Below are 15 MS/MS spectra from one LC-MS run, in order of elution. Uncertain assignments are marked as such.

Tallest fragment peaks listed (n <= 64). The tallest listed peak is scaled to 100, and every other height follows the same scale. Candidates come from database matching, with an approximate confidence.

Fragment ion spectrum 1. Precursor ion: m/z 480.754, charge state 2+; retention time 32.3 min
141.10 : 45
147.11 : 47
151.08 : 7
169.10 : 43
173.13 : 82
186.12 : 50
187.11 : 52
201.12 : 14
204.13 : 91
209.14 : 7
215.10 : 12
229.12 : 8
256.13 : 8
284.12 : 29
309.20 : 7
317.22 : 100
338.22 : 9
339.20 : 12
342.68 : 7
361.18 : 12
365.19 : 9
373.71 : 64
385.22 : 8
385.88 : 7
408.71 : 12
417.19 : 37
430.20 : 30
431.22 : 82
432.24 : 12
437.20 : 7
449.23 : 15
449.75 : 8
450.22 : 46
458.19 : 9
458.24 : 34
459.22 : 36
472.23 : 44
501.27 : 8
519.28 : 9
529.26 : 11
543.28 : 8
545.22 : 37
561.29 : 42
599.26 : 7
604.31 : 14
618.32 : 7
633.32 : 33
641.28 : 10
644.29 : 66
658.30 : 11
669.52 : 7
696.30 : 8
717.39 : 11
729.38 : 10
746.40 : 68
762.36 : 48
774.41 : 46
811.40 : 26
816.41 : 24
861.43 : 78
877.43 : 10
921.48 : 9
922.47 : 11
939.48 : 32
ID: VDK(cam)EDLGK, probability 75%
Interpreted peaks: y1 = 147.11 | y2-H2O = 186.12 | a2 = 187.11 | int. DL-CO = 201.12 | y2 = 204.13 | b2 = 215.10 | int. DL = 229.12 | b4-H2O++ = 256.13 | y3 = 317.22 | y6-NH3++ = 365.19 | y6++ = 373.71 | int. DK(cam)E = 430.20 | y7++ = 431.22 | y4 = 432.24 | precursor-NH3++ = 472.23 | b4 = 529.26 | y5-H2O = 543.28 | int. DK(cam)ED = 545.22 | y5 = 561.29 | b5 = 644.29 | y6-NH3 = 729.38 | y6 = 746.40 | y7 = 861.43

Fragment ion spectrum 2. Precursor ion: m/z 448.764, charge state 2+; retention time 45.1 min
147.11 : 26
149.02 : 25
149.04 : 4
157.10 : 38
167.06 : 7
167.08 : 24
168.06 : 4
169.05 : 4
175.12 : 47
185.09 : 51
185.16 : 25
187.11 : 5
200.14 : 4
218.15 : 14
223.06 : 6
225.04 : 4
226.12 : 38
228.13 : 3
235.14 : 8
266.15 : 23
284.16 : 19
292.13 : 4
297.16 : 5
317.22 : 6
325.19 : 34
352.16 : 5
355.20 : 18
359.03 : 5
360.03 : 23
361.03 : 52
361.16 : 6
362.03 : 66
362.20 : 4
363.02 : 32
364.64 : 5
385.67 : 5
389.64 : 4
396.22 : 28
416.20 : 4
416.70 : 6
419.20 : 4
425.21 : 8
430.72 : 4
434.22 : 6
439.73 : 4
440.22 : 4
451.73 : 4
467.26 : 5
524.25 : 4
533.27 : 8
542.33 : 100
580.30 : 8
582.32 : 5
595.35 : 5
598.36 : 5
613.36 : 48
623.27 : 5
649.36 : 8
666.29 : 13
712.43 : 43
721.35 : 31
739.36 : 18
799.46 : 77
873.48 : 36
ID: PSVAPQVAK, probability 99%
PTMs: none
Molecular formula: C40H69N11O12
Share of listed intensity explained: 53%
From protein: Uncharacterized protein (Bd2871, Q6MJB0)
Protein's organism: Bdellovibrio bacteriovorus
Order not fixed by the main ion series: P5-Q6
Interpreted peaks: y1 = 147.11 | a2 = 157.10 | b2-H2O = 167.08 | b2 = 185.09 | int. SV = 187.11 | y2-H2O = 200.14 | y2 = 218.15 | int. PQ = 226.12 | int. QV = 228.13 | b3-H2O = 266.15 | b3 = 284.16 | y3 = 317.22 | int. PQV = 325.19 | b4 = 355.20 | int. VAPQ = 396.22 | y5 = 542.33 | b6 = 580.30 | y6 = 613.36 | y7 = 712.43 | y8 = 799.46

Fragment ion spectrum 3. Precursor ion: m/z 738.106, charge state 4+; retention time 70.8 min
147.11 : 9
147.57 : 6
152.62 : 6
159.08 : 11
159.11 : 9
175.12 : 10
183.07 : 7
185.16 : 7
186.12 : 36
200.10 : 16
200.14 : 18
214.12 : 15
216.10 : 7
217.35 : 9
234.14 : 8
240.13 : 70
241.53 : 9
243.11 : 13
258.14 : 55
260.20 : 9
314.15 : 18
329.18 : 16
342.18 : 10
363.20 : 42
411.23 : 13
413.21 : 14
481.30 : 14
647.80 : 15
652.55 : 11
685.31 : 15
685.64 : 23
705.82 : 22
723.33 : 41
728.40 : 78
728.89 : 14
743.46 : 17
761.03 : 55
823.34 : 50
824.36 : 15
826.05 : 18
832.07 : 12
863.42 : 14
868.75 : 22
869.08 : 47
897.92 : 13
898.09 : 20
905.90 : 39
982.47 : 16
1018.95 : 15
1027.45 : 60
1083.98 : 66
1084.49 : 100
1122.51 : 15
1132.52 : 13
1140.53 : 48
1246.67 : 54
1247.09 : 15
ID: ASVAQNVILNETK(cam)DDATGNKTDEDSTR, probability 65%
Interpreted peaks: b2 = 159.08 | y1 = 175.12 | int. NV-CO = 186.12 | int. AQ = 200.10 | int. NV = 214.12 | b3-H2O = 240.13 | int. QN = 243.11 | b3 = 258.14 | int. AQN = 314.15 | b4 = 329.18 | int. QNV = 342.18 | y3 = 363.20 | y12++ = 647.80 | y7 = 823.34 | y24+++ = 898.09 | y16++ = 905.90 | y18++ = 1027.45 | y19++ = 1083.98 | y10 = 1122.51 | y20++ = 1140.53 | y22++ = 1247.09

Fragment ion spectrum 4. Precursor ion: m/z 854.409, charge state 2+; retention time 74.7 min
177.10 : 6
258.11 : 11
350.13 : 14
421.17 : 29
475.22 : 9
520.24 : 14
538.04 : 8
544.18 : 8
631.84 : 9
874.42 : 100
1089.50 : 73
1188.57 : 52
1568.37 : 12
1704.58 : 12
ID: YGEAVVSQPGGC(cam)AIGSR, probability 90%
PTMs: carbamidomethylation on C12
Molecular formula: C71H114N22O25S
Share of listed intensity explained: 82%
From protein: UDP-N-acetylglucosamine 1-carboxyvinyltransferase (murA, Q6MRK7)
Protein's organism: Bdellovibrio bacteriovorus
Order not fixed by the main ion series: Y1-E3, S7-Q8, P9-R17
Interpreted peaks: int. GEA = 258.11 | b3 = 350.13 | b4 = 421.17 | b5 = 520.24 | y9 = 874.42 | y11 = 1089.50 | y12 = 1188.57

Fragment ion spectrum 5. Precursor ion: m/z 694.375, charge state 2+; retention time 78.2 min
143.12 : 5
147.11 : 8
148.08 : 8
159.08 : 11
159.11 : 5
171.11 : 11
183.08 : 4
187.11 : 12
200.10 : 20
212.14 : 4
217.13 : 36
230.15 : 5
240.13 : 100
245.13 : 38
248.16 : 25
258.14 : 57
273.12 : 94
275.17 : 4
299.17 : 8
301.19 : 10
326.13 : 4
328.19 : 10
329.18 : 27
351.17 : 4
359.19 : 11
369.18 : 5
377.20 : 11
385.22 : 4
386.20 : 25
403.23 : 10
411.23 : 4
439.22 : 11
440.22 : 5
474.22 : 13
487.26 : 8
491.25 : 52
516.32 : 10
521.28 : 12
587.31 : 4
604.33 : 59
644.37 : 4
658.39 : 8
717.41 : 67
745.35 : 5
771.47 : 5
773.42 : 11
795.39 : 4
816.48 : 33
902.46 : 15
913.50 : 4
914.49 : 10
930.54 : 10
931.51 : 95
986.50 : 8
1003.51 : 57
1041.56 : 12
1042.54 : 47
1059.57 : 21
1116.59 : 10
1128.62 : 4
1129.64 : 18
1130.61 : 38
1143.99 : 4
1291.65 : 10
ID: ASVAQN(deam)VILNETK, probability 99%
PTMs: deamidation on N6
Molecular formula: C59H102N16O22
Share of listed intensity explained: 66%
From protein: Major outer membrane protein (Bd0427, Q6MQN4)
Protein's organism: Bdellovibrio bacteriovorus
Order not fixed by the main ion series: A1-S2
Interpreted peaks: int. VA-CO = 143.12 | y1 = 147.11 | b2 = 159.08 | int. SV-CO = 159.11 | int. VA = 171.11 | int. SV = 187.11 | int. AQ = 200.10 | a3 = 230.15 | b3-H2O = 240.13 | y2 = 248.16 | b3 = 258.14 | int. VAQ = 299.17 | a4 = 301.19 | int. N(deam)VI = 328.19 | b4 = 329.18 | y3-H2O = 359.19 | y3 = 377.20 | int. SVAQ = 386.20 | b5-NH3 = 440.22 | y4-NH3 = 474.22 | y4 = 491.25 | y9-H2O++ = 521.28 | y5-NH3 = 587.31 | y5 = 604.33 | y6 = 717.41 | y7 = 816.48 | y8-H2O = 913.50 | y8 = 931.51 | y9-H2O = 1041.56 | y9-NH3 = 1042.54 | y9 = 1059.57 | y10 = 1130.61

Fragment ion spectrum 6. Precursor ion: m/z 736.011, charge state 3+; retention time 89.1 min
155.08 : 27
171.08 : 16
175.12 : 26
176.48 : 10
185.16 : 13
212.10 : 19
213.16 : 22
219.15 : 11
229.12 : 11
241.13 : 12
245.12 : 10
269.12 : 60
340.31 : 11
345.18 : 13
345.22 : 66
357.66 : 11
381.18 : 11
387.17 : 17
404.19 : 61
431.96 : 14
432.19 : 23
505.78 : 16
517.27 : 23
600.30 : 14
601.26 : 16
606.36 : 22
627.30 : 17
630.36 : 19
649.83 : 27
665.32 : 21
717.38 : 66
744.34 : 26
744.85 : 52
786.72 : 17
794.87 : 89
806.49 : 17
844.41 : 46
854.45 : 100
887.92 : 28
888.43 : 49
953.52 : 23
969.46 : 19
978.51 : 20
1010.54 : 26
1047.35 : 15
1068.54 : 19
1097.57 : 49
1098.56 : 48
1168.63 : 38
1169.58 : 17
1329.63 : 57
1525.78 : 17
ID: unknown

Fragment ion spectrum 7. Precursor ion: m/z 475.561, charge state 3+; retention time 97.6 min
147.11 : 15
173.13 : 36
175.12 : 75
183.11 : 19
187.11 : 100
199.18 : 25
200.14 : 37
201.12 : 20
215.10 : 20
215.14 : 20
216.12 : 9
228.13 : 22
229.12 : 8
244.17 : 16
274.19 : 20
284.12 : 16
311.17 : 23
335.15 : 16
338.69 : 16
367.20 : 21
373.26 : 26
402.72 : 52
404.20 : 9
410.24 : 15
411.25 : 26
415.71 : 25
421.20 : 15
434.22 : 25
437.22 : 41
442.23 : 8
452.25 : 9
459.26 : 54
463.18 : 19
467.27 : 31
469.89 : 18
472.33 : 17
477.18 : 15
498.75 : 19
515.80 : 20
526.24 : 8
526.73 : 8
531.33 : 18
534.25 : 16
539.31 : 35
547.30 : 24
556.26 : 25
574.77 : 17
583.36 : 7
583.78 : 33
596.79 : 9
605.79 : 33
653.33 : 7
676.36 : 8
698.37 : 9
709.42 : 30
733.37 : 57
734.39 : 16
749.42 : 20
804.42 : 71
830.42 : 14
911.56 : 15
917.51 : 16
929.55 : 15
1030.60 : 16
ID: DVVDAATNEVVVR, carrying a calcium ion in place of two protons (+37.947 Da) at an undetermined site, probability 90%
From protein: DNA-directed RNA polymerase subunit beta' (rpoC, Q6MJ10)
Protein's organism: Bdellovibrio bacteriovorus
Interpreted peaks: y1 = 175.12 | a2 = 187.11 | b2 = 215.10 | y2 = 274.19 | y3 = 373.26 | y11+++ = 404.20 | y12+++ = 437.22 | precursor-NH3+++ = 469.89 | y4 = 472.33 | y9++ = 498.75 | y10++ = 556.26 | y11-H2O++ = 596.79 | y11++ = 605.79

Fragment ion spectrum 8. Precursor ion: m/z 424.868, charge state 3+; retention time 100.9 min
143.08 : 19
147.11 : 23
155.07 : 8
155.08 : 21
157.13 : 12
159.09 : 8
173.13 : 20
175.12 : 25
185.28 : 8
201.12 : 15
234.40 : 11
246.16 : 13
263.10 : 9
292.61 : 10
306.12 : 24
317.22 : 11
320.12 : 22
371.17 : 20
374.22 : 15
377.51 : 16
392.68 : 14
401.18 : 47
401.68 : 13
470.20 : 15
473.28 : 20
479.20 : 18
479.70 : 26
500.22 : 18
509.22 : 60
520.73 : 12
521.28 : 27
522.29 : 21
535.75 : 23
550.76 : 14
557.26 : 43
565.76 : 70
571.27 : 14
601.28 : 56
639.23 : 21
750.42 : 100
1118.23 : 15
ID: AALSEELFQAR plus a calcium ion in place of two protons (+37.947 Da), site not determined, probability 90%
From protein: Large ribosomal subunit protein uL29 (rpmC, Q6MJ22)
Protein's organism: Bdellovibrio bacteriovorus
Interpreted peaks: b2 = 143.08 | y1 = 175.12 | y2 = 246.16 | y3 = 374.22 | y9+++ = 377.51 | y6++ = 401.18 | y8-H2O++ = 500.22 | y8++ = 509.22 | y4 = 521.28 | y9++ = 565.76 | y10++ = 601.28 | b6 = 639.23

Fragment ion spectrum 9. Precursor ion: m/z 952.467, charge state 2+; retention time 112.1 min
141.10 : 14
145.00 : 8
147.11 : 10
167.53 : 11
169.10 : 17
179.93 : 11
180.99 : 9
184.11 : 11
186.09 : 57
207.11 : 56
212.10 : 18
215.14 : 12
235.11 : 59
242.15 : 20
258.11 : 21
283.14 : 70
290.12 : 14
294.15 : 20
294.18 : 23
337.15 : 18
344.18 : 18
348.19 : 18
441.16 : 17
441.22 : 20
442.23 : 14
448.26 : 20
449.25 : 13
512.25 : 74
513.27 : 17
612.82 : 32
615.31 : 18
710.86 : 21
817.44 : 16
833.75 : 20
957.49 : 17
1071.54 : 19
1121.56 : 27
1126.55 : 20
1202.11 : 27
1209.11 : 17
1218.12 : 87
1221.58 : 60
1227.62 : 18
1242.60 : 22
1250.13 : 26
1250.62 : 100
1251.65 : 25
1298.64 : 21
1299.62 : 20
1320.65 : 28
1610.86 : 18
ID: SFIQEATQSTQAVAFM(ox)K isolated at M+1, probability 99%
PTMs: oxidation on M16
Molecular formula: C83H131N21O28S
Share of listed intensity explained: 30%
From protein: Response regulator (B9G79_07200, A0A1Z3N7B3)
Protein's organism: Bdellovibrio bacteriovorus
Order not fixed by the main ion series: S1-F2, Q4-E5, Q8-Q11, A12-V13
Interpreted peaks: y1 = 147.11 | a2 = 207.11 | b2 = 235.11 | int. AVA = 242.15 | y2 = 294.15 | b3 = 348.19 | y3 = 441.22 | int. IQEA = 442.23 | y4 = 512.25 | y10 = 1126.55 | b11 = 1221.58 | y11 = 1227.62 | y12 = 1298.64

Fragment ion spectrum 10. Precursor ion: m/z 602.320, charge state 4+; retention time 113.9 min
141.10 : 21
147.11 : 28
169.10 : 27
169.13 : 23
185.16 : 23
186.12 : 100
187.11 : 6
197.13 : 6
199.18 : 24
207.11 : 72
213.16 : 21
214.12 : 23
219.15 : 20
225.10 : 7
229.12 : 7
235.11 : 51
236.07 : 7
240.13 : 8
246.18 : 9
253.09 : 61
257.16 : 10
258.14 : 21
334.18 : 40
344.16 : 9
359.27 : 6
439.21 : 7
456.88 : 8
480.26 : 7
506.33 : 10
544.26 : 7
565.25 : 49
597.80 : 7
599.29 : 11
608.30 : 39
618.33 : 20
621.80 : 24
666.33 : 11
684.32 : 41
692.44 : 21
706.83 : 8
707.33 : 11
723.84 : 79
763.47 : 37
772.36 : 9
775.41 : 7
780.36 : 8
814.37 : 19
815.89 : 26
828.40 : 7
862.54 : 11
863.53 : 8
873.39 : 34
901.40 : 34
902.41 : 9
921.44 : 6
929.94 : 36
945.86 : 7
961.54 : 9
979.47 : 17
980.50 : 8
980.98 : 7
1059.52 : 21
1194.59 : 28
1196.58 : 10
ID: DHPEVHREEIFGPVASVFIVK isolated at M+1, probability 99%
PTMs: none
Molecular formula: C111H169N29O31
Share of listed intensity explained: 31%
From protein: Succinate-semialdehyde dehydrogenase (B9G79_09450, A0A1Z3N8H6)
Protein's organism: Bdellovibrio bacteriovorus
Order not fixed by the main ion series: D1-H2, P3-E9, F11-G12, S16-V17
Interpreted peaks: y1 = 147.11 | a2 = 225.10 | int. VAS-H2O = 240.13 | y2 = 246.18 | b2 = 253.09 | int. VAS = 258.14 | int. SVF = 334.18 | y3 = 359.27 | y4 = 506.33 | b9++ = 565.25 | b10++ = 621.80 | y6 = 692.44 | b12++ = 723.84 | y7 = 763.47 | b13++ = 772.36 | y8 = 862.54

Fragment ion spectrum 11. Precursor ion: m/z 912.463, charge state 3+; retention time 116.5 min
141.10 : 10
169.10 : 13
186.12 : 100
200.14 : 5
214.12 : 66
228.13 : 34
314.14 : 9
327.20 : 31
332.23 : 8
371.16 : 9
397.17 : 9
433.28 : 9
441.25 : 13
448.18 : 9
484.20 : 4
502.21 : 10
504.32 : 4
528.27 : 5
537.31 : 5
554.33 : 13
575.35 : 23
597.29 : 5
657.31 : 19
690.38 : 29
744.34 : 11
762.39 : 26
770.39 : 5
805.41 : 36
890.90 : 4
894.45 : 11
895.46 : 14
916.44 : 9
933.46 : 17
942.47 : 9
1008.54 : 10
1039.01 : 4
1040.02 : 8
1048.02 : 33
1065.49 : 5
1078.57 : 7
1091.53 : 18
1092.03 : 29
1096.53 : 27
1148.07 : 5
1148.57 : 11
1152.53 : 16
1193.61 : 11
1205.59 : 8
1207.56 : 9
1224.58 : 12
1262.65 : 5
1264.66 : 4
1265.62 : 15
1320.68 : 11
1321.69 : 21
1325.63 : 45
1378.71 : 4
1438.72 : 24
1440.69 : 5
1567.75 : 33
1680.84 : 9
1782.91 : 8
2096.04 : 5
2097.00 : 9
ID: NVLNLSPDTTIEITQYQN(deam)DAATGKK, probability 99%
PTMs: deamidation on N18
Molecular formula: C117H191N31O44
Share of listed intensity explained: 70%
From protein: FecR protein domain-containing protein (B9G79_06095, A0A1Z3N6U7)
Protein's organism: Bdellovibrio bacteriovorus
Order not fixed by the main ion series: N1-V2, P7-T10, G23-K25
Interpreted peaks: a2 = 186.12 | int. LN-CO = 200.14 | b2 = 214.12 | int. LN = 228.13 | int. PDT = 314.14 | b3 = 327.20 | y3 = 332.23 | y4 = 433.28 | b4 = 441.25 | y5 = 504.32 | int. PDTTI = 528.27 | b5-NH3 = 537.31 | b5 = 554.33 | y6 = 575.35 | int. PDTTIE = 657.31 | y7 = 690.38 | y8 = 805.41 | y9-NH3 = 916.44 | y9 = 933.46 | y19-H2O++ = 1039.01 | y19++ = 1048.02 | y20++ = 1091.53 | y20++ M+1 = 1092.03 | y10 = 1096.53 | y21++ = 1148.07 | y21++ M+1 = 1148.57 | y11-NH3 = 1207.56 | y11 = 1224.58 | y12 = 1325.63 | y13 = 1438.72 | y14 = 1567.75 | y15 = 1680.84

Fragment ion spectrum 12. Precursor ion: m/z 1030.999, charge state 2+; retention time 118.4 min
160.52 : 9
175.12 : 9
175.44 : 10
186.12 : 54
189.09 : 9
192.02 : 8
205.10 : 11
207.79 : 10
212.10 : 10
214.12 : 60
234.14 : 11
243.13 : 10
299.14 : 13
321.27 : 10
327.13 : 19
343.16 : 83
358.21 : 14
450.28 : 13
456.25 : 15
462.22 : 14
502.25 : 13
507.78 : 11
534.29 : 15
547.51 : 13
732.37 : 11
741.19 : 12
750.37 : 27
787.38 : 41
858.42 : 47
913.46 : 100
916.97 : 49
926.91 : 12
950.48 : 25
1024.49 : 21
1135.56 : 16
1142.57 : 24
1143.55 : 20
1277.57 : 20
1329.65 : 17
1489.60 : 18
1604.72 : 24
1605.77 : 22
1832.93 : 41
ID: NVEIFEWTQPNSIMHSK isolated at M+1, probability 85%
PTMs: none
Molecular formula: C92H138N24O28S
Share of listed intensity explained: 40%
From protein: PLD phosphodiesterase domain-containing protein (Bd1257, Q6MNJ6)
Protein's organism: Bdellovibrio bacteriovorus
Order not fixed by the main ion series: N1-V2, F5-W7, T8-Q9, P10-I13, M14-H15, S16-K17
Interpreted peaks: a2 = 186.12 | b2 = 214.12 | y2 = 234.14 | int. PNS = 299.14 | b3 = 343.16 | b4 = 456.25 | y4 = 502.25 | y8 = 913.46 | y9-NH3 = 1024.49 | y10 = 1142.57

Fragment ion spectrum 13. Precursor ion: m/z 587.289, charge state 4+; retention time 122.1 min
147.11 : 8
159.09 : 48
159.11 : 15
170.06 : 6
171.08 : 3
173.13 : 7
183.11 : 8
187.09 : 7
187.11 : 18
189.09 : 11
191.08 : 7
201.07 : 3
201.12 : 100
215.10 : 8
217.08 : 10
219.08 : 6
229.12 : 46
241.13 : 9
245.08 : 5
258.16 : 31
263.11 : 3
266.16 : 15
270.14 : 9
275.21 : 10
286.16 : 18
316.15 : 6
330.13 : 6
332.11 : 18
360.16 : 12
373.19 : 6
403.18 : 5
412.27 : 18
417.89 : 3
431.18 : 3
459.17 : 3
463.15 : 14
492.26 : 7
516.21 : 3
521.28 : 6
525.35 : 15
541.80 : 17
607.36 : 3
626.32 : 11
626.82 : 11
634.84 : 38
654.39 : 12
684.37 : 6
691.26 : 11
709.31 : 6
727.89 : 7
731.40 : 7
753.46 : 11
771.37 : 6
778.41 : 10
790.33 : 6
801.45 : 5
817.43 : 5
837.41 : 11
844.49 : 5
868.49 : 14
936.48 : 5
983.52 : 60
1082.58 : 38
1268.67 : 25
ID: DLMSEDVTSVWVDDVEIHKK isolated at M+1, probability 99%
PTMs: none
Molecular formula: C102H161N25O36S
Share of listed intensity explained: 87%
From protein: Ribonuclease G (B9G79_00465, A0A1Z3N3T9)
Protein's organism: Bdellovibrio bacteriovorus
Order not fixed by the main ion series: D1-L2, S4-D6
Interpreted peaks: y1 = 147.11 | imm. W = 159.09 | int. SV-CO = 159.11 | int. TS-H2O = 171.08 | int. SV = 187.11 | int. TS = 189.09 | int. MS-CO = 191.08 | int. MS-H2O = 201.07 | a2 = 201.12 | int. DV = 215.10 | int. SE = 217.08 | int. MS = 219.08 | b2 = 229.12 | int. ED = 245.08 | int. VW-CO = 258.16 | int. HK = 266.16 | y2 = 275.21 | int. VW = 286.16 | int. DVT = 316.15 | int. VDD = 330.13 | int. SED = 332.11 | b3 = 360.16 | int. SVW = 373.19 | int. DVTS = 403.18 | y3 = 412.27 | int. SEDV = 431.18 | int. DDVE = 459.17 | int. MSED = 463.15 | y8++ = 492.26 | int. WVDD = 516.21 | y4 = 525.35 | y9++ = 541.80 | y10-NH3++ = 626.32 | y10-NH3++ M+1 = 626.82 | y10++ = 634.84 | y5 = 654.39 | y11++ = 684.37 | b6 = 691.26 | y12++ = 727.89 | y6 = 753.46 | y13++ = 778.41 | b7 = 790.33 | y7 = 868.49 | y8 = 983.52 | y9 = 1082.58 | y10 = 1268.67

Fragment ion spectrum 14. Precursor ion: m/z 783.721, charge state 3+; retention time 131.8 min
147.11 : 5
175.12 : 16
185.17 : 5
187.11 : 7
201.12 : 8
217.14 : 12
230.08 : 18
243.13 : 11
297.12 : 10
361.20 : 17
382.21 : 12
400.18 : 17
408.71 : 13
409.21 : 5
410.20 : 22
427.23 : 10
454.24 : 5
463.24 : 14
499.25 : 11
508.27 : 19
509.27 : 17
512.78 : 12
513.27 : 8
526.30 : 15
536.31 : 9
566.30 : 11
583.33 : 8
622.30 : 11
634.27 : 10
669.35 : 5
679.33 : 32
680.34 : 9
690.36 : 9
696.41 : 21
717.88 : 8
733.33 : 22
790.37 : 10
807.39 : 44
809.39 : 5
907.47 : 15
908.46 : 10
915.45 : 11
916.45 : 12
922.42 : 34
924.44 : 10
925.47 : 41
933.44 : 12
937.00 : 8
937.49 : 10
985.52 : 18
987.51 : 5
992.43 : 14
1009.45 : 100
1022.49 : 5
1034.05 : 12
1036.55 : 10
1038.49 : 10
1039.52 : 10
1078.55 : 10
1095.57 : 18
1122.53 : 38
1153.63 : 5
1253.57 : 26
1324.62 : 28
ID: QQGLVGINDVAMISDQGNFWR isolated at M+1, probability 99%
PTMs: none
Molecular formula: C102H158N30O32S
Share of listed intensity explained: 66%
From protein: Uncharacterized protein (B9G79_12915, A0A1Z3NA96)
Protein's organism: Bdellovibrio bacteriovorus
Order not fixed by the main ion series: Q1-L4, N8-D9
Interpreted peaks: y1 = 175.12 | int. IS = 201.12 | int. ND = 230.08 | b3-NH3 = 297.12 | y2 = 361.20 | int. GIND = 400.18 | b4-H2O = 409.21 | b4-NH3 = 410.20 | b4 = 427.23 | y3 = 508.27 | b5-NH3 = 509.27 | b5 = 526.30 | b6-NH3 = 566.30 | b6 = 583.33 | y4 = 622.30 | y5 = 679.33 | b7 = 696.41 | y6-NH3 = 790.37 | y6 = 807.39 | b9-H2O = 907.47 | b9-NH3 = 908.46 | y7 = 922.42 | b9 = 925.47 | y8-NH3 = 992.43 | y8 = 1009.45 | b11-NH3 = 1078.55 | b11 = 1095.57 | y9 = 1122.53 | y10 = 1253.57 | y11 = 1324.62

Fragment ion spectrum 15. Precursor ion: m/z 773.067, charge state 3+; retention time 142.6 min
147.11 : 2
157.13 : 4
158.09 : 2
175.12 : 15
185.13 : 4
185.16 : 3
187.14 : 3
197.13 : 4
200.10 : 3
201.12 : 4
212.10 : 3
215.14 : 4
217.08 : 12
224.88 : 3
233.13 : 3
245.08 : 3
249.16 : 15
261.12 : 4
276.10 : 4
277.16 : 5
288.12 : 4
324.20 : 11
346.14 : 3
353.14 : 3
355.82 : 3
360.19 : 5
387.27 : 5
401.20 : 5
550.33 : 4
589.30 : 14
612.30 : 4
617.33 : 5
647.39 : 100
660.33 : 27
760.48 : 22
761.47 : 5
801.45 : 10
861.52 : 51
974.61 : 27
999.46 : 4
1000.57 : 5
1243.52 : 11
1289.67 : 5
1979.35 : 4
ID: YLSEFLMDEDVITLPYVLR isolated at M+1, probability 99%
PTMs: none
Molecular formula: C108H166N22O32S
Share of listed intensity explained: 72%
From protein: Ferrochelatase (hemH, Q6MHT3)
Protein's organism: Bdellovibrio bacteriovorus
Order not fixed by the main ion series: Y1-L2, S3-D8, E9-D10, V17-L18
Interpreted peaks: y1-NH3 = 158.09 | y1 = 175.12 | int. IT-CO = 187.14 | int. IT-H2O = 197.13 | int. LS = 201.12 | int. IT = 215.14 | int. SE = 217.08 | int. PY-CO = 233.13 | int. DE = 245.08 | a2 = 249.16 | int. PY = 261.12 | b2 = 277.16 | y5++ = 324.20 | int. PYV = 360.19 | y3 = 387.27 | y4 = 550.33 | y5 = 647.39 | y6 = 760.48 | y7 = 861.52 | y8 = 974.61 | b8 = 999.46 | b10 = 1243.52

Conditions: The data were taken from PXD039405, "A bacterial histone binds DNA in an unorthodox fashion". Recorded for this sample: organism: Bdellovibrio bacteriovorus; material: cells; extract: whole cell extract; method: Q Exactive, HCD, 120 min gradient. For digestion, trypsin was used. The method of fragmentation was HCD.